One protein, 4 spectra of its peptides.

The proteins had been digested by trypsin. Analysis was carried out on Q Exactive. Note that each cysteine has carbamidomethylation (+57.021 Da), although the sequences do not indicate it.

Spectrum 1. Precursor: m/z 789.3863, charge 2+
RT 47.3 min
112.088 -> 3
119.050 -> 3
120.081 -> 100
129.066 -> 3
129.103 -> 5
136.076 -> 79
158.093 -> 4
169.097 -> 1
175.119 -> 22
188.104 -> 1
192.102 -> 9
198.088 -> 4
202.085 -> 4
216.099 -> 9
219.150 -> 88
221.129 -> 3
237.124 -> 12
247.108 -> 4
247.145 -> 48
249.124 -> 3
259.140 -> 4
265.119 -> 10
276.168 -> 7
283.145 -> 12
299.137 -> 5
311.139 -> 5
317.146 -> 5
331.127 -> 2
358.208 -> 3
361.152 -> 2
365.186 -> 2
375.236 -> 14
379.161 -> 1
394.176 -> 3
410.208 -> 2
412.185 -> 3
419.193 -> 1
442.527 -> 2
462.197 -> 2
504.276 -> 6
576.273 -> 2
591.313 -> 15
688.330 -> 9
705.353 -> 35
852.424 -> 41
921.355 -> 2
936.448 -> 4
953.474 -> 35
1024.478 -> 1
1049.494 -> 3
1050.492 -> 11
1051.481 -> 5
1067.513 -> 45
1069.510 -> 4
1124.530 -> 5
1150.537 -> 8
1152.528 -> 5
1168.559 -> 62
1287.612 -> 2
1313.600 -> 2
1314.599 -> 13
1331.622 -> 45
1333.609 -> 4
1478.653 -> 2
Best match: VFYTNTFNSEVTR (secure)
Peak labels:
| m/z | ion |
|---|---|
| 112.088 | immonium R-NH3 |
| 120.081 | immonium F |
| 136.076 | immonium Y |
| 158.093 | y_1-NH3+ |
| 175.119 | y_1+ |
| 188.104 | TN-CO internal |
| 198.088 | TN-H2O internal |
| 202.085 | NS internal |
| 216.099 | TN internal |
| 219.150 | a_2+ |
| 221.129 | TF-CO internal |
| 237.124 | YT-CO internal |
| 247.108 | YT-H2O internal |
| 247.145 | b_2+ |
| 249.124 | TF internal |
| 259.140 | y_2-NH3+ |
| 265.119 | YT internal |
| 276.168 | y_2+ |
| 283.145 | FY-CO internal |
| 299.137 | TNT-H2O internal |
| 311.139 | FY internal |
| 317.146 | TNT internal |
| 331.127 | NSE internal |
| 358.208 | y_3-NH3+ |
| 361.152 | YTN-H2O internal |
| 375.236 | y_3+ |
| 379.161 | YTN internal |
| 394.176 | FYT-H2O internal |
| 410.208 | b_3+ |
| 412.185 | FYT internal |
| 504.276 | y_4+ |
| 576.273 | y_10-NH3++ |
| 591.313 | y_5+ |
| 688.330 | y_6-NH3+ |
| 705.353 | y_6+ |
| 852.424 | y_7+ |
| 936.448 | y_8-NH3+ |
| 953.474 | y_8+ |
| 1049.494 | y_9-H2O+ |
| 1050.492 | y_9-NH3+ |
| 1067.513 | y_9+ |
| 1150.537 | y_10-H2O+ |
| 1168.559 | y_10+ |
| 1313.600 | y_11-H2O+ |
| 1314.599 | y_11-NH3+ |
| 1331.622 | y_11+ |

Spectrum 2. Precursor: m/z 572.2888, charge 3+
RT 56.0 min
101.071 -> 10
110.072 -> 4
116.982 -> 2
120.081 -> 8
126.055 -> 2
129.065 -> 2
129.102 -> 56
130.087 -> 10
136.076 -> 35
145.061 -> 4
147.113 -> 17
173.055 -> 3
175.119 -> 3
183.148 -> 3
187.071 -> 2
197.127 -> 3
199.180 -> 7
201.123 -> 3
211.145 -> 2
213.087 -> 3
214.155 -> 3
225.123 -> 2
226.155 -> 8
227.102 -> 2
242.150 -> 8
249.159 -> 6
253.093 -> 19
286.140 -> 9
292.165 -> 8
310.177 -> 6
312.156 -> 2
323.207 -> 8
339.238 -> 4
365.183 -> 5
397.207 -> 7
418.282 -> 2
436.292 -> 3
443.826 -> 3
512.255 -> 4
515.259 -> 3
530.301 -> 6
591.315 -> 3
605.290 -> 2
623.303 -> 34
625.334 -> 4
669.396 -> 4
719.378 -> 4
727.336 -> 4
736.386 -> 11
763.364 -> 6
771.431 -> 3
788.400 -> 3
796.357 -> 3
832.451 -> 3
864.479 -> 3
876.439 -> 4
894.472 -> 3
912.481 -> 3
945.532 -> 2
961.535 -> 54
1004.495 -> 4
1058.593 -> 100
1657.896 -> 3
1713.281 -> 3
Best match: ERAGTPDSLYIFSMK (secure)
Peak labels:
| m/z | ion |
|---|---|
| 120.081 | immonium F |
| 129.102 | y_1-H2O+ |
| 130.087 | y_1-NH3+ |
| 136.076 | immonium Y |
| 147.113 | y_1+ |
| 365.183 | y_3+ |
| 512.255 | y_4+ |
| 515.259 | b_5+ |
| 625.334 | y_5+ |
| 727.336 | b_7+ |
| 788.400 | y_6+ |
| 796.357 | b_8-H2O+ |
Likely also present: GDIYKGELQLIPPKLPESYK, charge 4, m/z 572.82; its peaks: b_2+ 173.055, b_3+ 286.140, y_2+ 310.177, y_3+ 397.207, y_5+ 623.303, y_6+ 736.386, b_7+ 763.364, y_7+ 864.479, y_8+ 961.535, y_9+ 1058.593

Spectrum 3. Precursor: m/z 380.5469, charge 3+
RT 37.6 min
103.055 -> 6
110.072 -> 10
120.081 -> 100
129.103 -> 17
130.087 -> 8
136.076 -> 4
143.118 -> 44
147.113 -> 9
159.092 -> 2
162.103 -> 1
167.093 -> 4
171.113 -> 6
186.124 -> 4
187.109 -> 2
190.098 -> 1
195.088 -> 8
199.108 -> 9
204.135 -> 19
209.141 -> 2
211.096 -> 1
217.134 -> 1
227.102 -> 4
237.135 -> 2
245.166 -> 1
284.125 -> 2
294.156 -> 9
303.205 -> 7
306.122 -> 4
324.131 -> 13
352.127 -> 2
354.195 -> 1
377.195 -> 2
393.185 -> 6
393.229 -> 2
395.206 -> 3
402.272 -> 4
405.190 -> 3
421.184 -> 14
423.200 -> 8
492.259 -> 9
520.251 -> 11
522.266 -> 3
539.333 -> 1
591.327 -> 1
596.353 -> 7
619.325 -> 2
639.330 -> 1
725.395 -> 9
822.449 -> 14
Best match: GLFPEGHVVGK (secure)
Peak labels:
| m/z | ion |
|---|---|
| 110.072 | immonium H |
| 120.081 | immonium F |
| 129.103 | y_1-H2O+ |
| 130.087 | y_1-NH3+ |
| 143.118 | a_2+ |
| 147.113 | y_1+ |
| 167.093 | GH-CO internal |
| 171.113 | b_2+ |
| 186.124 | y_2-H2O+ |
| 187.109 | y_2-NH3+ |
| 195.088 | GH internal |
| 199.108 | PE-CO internal |
| 204.135 | y_2+ |
| 209.141 | HV-CO internal |
| 227.102 | PE internal |
| 237.135 | HV internal |
| 284.125 | PEG internal |
| 294.156 | GHV internal |
| 303.205 | y_3+ |
| 306.122 | EGH-H2O internal |
| 324.131 | EGH internal |
| 354.195 | y_7-H2O++ |
| 402.272 | y_4+ |
| 421.184 | PEGH internal |
| 423.200 | EGHV internal |
| 520.251 | PEGHV internal |
| 539.333 | y_5+ |
| 596.353 | y_6+ |
| 619.325 | PEGHVV internal |
| 725.395 | y_7+ |
| 822.449 | y_8+ |

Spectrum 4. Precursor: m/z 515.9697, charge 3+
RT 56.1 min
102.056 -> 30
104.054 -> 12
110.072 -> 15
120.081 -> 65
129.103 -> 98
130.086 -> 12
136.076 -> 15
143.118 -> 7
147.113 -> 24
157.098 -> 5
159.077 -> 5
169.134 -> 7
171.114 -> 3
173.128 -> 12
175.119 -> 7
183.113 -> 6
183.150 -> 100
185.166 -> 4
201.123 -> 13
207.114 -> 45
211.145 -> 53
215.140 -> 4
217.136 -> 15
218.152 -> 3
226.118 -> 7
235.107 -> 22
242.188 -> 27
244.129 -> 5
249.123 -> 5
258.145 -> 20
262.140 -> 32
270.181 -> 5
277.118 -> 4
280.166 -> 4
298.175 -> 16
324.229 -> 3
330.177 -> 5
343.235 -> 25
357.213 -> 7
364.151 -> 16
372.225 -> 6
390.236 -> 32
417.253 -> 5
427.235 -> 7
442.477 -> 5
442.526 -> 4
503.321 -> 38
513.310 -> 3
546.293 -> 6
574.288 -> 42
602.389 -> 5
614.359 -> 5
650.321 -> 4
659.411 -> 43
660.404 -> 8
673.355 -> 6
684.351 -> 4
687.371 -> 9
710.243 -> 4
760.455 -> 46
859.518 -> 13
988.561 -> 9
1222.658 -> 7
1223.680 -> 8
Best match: IPISFEVTGVLKDK (secure)
Peak labels:
| m/z | ion |
|---|---|
| 102.056 | immonium E |
| 120.081 | immonium F |
| 129.103 | y_1-H2O+ |
| 130.086 | y_1-NH3+ |
| 147.113 | y_1+ |
| 157.098 | GV internal |
| 159.077 | TG internal |
| 173.128 | IS-CO internal |
| 183.113 | IS-H2O internal |
| 183.150 | a_2+ |
| 201.123 | IS internal |
| 207.114 | SF-CO internal |
| 211.145 | b_2+ |
| 235.107 | SF internal |
| 242.188 | LK internal |
| 244.129 | y_2-H2O+ |
| 249.123 | FE-CO internal |
| 258.145 | VTG internal |
| 262.140 | y_2+ |
| 270.181 | GVL internal |
| 277.118 | FE internal |
| 280.166 | PIS-H2O internal |
| 298.175 | PIS internal |
| 324.229 | b_3+ |
| 357.213 | LKD internal |
| 364.151 | SFE internal |
| 372.225 | y_3-H2O+ |
| 390.236 | y_3+ |
| 503.321 | y_4+ |
| 574.288 | PISFE internal |
| 602.389 | y_5+ |
| 659.411 | y_6+ |
| 673.355 | PISFEV internal |
| 687.371 | b_6+ |
| 760.455 | y_7+ |
| 859.518 | y_8+ |
| 988.561 | y_9+ |
| 1222.658 | y_11+ |

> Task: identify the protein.
Efflux ABC transporter, permease protein (FUT82_12185, A0A0B7GX42, Treponema phagedenis).

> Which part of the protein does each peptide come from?
VFYTNTFNSEVTR (93-105), GLFPEGHVVGK (157-167), IPISFEVTGVLKDK (181-194), ERAGTPDSLYIFSMK (247-261).

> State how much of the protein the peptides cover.
Coverage 13% (53/405 residues).